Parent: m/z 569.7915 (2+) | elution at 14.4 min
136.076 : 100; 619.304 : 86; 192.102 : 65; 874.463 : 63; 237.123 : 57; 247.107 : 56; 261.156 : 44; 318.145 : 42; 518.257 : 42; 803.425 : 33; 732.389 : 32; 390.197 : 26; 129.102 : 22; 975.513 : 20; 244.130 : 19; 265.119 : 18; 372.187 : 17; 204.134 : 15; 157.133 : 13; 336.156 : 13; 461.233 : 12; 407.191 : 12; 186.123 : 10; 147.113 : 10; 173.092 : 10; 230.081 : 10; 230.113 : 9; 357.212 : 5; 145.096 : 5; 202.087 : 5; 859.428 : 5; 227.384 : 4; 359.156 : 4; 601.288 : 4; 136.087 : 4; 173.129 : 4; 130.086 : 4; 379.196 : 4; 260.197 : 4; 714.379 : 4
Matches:
1. YTAAITGAE[Carbamidomethyl]GK | 0.75
Fragment annotation: y1-H2O at 129.102 | y1-NH3 at 130.086 | immonium Y at 136.076 | internal-TA-CO at 145.096 | y1 at 147.113 | internal-TA at 173.092 | y2-H2O at 186.123 | y2 at 204.134 | internal-TGA at 230.113 | a2 at 237.123 | internal-TAA at 244.130 | b2-H2O at 247.107 | b2 at 265.119 | b3-H2O at 318.145 | b3 at 336.156 | internal-TAAI at 357.212 | y3-H2O at 372.187 | a4 at 379.196 | y3 at 390.197 | b4 at 407.191 | y4 at 461.233 | y5 at 518.257 | y6-H2O at 601.288 | y6 at 619.304 | y7-H2O at 714.379 | y7 at 732.389 | y8 at 803.425 | y9 at 874.463 | y10 at 975.513

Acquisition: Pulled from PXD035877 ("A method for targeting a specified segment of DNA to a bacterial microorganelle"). The sample was taken from Escherichia coli. Recorded for this sample: strain: JW0336 (Keio collection, lacI deletion); material: affinity-purified Pdu microcompartments; treatment: L-arabinose induction; dose: 0.4% L-arabinose; time: 1 h induction; medium: M9 minimal medium with 0.2% glucose; extract: SDS-PAGE gel band tryptic digest; method: nanoLC C18, solariX XR FT-ICR, HCD MS/MS. Proteins were proteolysed with trypsin. MS/MS fragmentation: HCD.